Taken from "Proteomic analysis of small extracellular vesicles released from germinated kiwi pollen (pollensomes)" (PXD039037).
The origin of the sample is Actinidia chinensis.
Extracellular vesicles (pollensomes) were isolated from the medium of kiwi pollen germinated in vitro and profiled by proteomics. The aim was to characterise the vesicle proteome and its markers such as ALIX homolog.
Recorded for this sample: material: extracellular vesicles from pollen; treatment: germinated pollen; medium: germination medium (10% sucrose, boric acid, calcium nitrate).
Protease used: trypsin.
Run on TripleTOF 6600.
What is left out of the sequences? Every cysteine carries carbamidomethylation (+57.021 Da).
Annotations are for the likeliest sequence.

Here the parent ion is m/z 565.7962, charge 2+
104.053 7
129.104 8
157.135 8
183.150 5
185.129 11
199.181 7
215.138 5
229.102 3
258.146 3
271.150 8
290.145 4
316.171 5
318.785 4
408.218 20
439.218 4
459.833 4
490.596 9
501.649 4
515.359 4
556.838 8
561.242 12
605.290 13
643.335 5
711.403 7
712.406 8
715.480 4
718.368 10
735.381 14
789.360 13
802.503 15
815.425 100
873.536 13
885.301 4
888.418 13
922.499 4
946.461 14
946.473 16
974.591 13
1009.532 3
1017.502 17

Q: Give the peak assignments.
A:
mz,ion
290.145,y2
605.290,y5
718.368,y6
815.425,y7
408.218,y7++
946.461,y8
1017.502,y9
185.129,b2
316.171,b3
157.135,a2
229.102,int MP
104.053,immonium M

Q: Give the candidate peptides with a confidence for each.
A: IAMPIDVTDR (0.99)